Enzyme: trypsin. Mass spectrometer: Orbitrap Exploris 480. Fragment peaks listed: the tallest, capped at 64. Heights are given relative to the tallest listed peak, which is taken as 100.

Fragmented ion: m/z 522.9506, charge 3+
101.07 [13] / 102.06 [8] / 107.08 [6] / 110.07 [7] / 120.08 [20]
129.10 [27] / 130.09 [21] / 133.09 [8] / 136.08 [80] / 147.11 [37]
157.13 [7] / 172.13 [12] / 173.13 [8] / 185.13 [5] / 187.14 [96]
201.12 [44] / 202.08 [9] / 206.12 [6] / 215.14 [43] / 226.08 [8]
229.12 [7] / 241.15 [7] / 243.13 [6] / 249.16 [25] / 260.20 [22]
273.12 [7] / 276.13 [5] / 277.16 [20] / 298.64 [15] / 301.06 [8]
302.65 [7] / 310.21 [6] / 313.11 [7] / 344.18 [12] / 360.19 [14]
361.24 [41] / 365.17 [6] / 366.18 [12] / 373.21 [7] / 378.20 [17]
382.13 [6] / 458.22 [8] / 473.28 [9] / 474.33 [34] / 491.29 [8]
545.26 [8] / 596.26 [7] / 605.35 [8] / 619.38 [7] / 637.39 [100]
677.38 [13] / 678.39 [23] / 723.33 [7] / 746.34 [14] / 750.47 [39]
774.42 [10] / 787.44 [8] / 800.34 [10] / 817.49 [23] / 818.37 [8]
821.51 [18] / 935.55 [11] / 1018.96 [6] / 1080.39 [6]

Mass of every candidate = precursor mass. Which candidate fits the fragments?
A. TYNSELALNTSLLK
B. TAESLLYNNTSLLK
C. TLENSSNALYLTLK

Candidate C, TLENSSNALYLTLK. Matched b and y ions stand at 3 for A, 3 for B and 13 for C.

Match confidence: 99%
Annotated peaks: y1 +K at 147.11; y2 +L at 260.20; y3 +T at 361.24; y4 +L at 474.33; y5 +Y at 637.39; y6 +L at 750.47; y7 +A at 821.51; y8 +N at 935.55; b2 +TL at 215.14; b3 +E at 344.18; b4 +N at 458.22; b5 +S at 545.26; b7 +SN at 746.34; y1-H2O at 129.10; y1-NH3 at 130.09; y5-H2O at 619.38; b8-NH3 at 800.34; a2 at 187.14; internal AL-CO at 157.13; internal AL at 185.13; internal NS at 202.08; internal LE at 243.13; internal LY-CO at 249.16; internal LY at 277.16; internal YLT-H2O at 360.19; internal YLT at 378.20; internal LYLT at 491.29; Imm-E at 102.06; Imm-Y at 136.08